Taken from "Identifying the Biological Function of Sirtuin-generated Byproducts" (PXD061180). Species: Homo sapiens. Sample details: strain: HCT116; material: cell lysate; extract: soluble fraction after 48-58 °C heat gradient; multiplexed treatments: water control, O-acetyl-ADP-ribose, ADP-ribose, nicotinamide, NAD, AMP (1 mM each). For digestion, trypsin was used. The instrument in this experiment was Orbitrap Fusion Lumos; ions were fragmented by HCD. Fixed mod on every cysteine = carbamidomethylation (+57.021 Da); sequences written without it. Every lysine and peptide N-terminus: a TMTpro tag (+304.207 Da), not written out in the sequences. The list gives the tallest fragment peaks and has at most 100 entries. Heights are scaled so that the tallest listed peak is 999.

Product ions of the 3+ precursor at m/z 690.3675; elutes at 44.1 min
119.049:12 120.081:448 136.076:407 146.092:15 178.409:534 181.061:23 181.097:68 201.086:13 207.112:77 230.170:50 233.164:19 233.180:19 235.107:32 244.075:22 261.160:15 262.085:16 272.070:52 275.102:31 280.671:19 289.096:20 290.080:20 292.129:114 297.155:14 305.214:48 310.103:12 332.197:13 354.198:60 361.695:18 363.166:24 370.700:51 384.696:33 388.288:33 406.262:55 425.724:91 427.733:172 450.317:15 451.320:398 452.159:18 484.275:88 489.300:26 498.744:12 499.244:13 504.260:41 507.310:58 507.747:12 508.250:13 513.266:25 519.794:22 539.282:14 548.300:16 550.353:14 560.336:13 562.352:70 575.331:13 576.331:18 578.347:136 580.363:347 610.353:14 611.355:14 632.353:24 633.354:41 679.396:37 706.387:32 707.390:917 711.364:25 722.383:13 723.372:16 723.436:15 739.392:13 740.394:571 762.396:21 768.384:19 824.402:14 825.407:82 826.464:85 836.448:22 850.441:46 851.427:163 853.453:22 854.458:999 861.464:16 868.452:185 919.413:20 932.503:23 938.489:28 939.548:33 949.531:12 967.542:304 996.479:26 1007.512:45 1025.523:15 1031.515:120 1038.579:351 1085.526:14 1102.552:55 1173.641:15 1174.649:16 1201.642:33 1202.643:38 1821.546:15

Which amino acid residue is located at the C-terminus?
The residue is lysine (K).

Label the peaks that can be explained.
120.081 [imm F] | 136.076 [imm Y] | 201.086 [internal-AE] | 207.112 [internal-AY-CO] | 233.164 [internal-FL-CO] | 235.107 [internal-AY] | 261.160 [internal-FL] | 262.085 [internal-CE-CO] | 272.070 [internal-CE-H2O] | 289.096 [internal-QC] | 290.080 [internal-CE] | 292.129 [internal-YQ] | 305.214 [tag ion] | 332.197 [internal-FLA] | 361.695 [y3-H2O^2+] | 363.166 [internal-AYQ] | 370.700 [y3^2+] | 406.262 [b1] | 425.724 [y4-H2O^2+] | 451.320 [y1] | 452.159 [internal-YQC] | 489.300 [b2-H2O] | 507.310 [b2] | 507.747 [y5-NH3^2+] | 508.250 [y5-NH3^2+ isotope] | 550.353 [a3] | 560.336 [b3-H2O] | 562.352 [y2-H2O] | 578.347 [b3] | 580.363 [y2] | 679.396 [a4] | 707.390 [b4] | 722.383 [y3-H2O] | 723.372 [y3-NH3] | 740.394 [y3] | 826.464 [a5] | 836.448 [b5-H2O] | 850.441 [y4-H2O] | 851.427 [y4-NH3] | 854.458 [b5] | 868.452 [y4] | 939.548 [a6] | 949.531 [b6-H2O] | 967.542 [b6] | 1031.515 [y5] | 1038.579 [b7] | 1085.526 [y6-NH3] | 1102.552 [y6] | 1173.641 [a8] | 1174.649 [a8 isotope] | 1201.642 [b8] | 1202.643 [b8 isotope]

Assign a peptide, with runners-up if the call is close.
TTAEFLAYQCEK
Certainty: 99%

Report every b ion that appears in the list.
b1, b2, b3, b4, b5, b6, b7 and b8.

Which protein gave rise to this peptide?
V-type proton ATPase subunit B, kidney isoform (ATP6V1B1, P15313), residues 274 to 285; number of other genes with the same peptide: 1.

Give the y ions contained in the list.
y1, y2, y3, y4, y5 and y6.

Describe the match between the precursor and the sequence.
The expected m/z is 690.3672, making the error +0.5 ppm.